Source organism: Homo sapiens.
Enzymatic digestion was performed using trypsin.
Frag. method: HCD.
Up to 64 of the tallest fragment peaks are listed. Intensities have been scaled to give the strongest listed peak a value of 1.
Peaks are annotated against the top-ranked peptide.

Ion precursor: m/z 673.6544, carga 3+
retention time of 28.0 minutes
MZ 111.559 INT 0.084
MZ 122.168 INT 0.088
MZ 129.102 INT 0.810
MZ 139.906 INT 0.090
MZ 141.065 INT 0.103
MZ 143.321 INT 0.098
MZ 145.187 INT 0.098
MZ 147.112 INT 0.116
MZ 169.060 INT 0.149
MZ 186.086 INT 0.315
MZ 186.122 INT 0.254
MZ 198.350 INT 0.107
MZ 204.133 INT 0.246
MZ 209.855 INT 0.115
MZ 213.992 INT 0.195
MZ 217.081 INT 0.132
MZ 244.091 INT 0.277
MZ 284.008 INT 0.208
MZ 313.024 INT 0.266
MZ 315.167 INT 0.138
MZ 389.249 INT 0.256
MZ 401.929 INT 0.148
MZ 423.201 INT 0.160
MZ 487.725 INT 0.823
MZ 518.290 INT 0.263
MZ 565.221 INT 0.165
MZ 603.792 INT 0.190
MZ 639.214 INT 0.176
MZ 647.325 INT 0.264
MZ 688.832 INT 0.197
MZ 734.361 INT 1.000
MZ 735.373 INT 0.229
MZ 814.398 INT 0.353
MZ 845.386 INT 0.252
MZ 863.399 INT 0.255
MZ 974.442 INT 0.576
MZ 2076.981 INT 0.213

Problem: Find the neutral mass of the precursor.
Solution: 2017.941 Da, i.e. (m/z − 1.00728) × 3.

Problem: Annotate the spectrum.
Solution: 147.112 -> y1+; 204.133 -> y2+; 389.249 -> y4+; 518.290 -> y5+; 647.325 -> y6+; 734.361 -> y7+; 863.399 -> y8+; 186.086 -> b2+; 814.398 -> b8+; 129.102 -> y1-H2O+; 186.122 -> y2-H2O+; 315.167 -> y6-H2O++; 845.386 -> y8-H2O+; 423.201 -> y8-H2O++; 974.442 -> y9-NH3+; 487.725 -> y9-NH3++; 169.060 -> b2-NH3+; 217.081 -> internal ES; 244.091 -> internal DQ

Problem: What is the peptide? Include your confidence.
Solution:
  ANSNKELGVDQESEEGKGK: high, 99%

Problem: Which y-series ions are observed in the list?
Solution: y1, y2, y4, y5, y6, y7 and y8.

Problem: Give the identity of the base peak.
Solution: The ion at m/z 734.361 is y7+, corresponding to the last 7 residues (SEEGKGK), charge 1+.